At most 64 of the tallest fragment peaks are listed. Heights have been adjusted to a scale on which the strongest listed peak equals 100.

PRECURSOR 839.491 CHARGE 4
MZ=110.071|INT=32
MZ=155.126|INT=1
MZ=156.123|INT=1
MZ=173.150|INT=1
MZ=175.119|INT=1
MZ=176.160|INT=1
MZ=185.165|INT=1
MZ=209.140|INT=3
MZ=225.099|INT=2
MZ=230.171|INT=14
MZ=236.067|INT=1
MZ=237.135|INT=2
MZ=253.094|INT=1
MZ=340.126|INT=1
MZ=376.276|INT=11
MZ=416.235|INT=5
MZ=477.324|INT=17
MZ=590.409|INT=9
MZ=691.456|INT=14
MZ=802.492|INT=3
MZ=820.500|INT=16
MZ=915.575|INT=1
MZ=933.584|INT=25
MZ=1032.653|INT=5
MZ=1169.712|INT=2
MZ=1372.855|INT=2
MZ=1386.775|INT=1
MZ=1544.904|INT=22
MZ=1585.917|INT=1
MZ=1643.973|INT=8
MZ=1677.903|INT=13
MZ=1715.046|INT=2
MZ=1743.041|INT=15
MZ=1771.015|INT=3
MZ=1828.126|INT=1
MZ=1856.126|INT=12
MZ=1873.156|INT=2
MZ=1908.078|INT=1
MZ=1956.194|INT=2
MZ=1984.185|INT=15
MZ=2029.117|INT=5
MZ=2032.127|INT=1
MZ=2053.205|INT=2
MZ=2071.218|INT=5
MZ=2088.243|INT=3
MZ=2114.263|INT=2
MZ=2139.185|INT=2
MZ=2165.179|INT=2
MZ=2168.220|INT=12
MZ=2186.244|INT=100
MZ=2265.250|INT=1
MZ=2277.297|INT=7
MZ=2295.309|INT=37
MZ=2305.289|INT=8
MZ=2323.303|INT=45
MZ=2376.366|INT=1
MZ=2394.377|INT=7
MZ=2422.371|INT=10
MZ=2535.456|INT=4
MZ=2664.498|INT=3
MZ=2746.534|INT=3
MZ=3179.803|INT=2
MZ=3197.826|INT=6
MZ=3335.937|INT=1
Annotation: y1 376.276, y2 477.324, y3 590.409, y4 691.456, y5 820.500, y6 933.584, y7 1032.653, y8 1169.712, b2 416.235, b6 1372.855, b8 1544.904, b9 1643.973, b10 1743.041, b11 1856.126, b12 1984.185, b13 2071.218, b14 2186.244, b15 2323.303, b16 2422.371, b17 2535.456, b18 2664.498, y5-H2O 802.492, y6-H2O 915.575, y15-H2O 1908.078, b13-H2O 2053.205, b14-H2O 2168.220, b15-H2O 2305.289, a10 1715.046, a11 1828.126, a12 1956.194, a15 2295.309, a16 2394.377, HV-CO internal 209.140, DH-CO internal 225.099, HV internal 237.135, DH internal 253.094, SDH internal 340.126, imm. H 110.071, tag ion 230.171
Sequence: (+229.16)-ADNK(+229.16)QK(+229.16)GDVVLQSDHVIETLTK(+229.16)
Certainty: confident
PTMs: a TMT 6/10/11-plex tag on the N-terminus, a TMT 6/10/11-plex tag on K4, a TMT 6/10/11-plex tag on K6 and a TMT 6/10/11-plex tag on K22; Molecular formula: C136[13C]16H256N34[15N]4O45; Calculated monoisotopic mass: 3353.9330 Da; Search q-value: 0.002; Organism: Homo sapiens; Stretches of unproven order: A1-D2, N3-K6, G7-D8

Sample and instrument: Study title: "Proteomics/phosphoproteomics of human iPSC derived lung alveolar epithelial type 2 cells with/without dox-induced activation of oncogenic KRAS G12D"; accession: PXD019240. Biological source: Homo sapiens. Proteins were cut into peptides with trypsin. These spectra were measured on Q Exactive HF-X. The software merged each recognised isotope cluster into one peak at charge 1.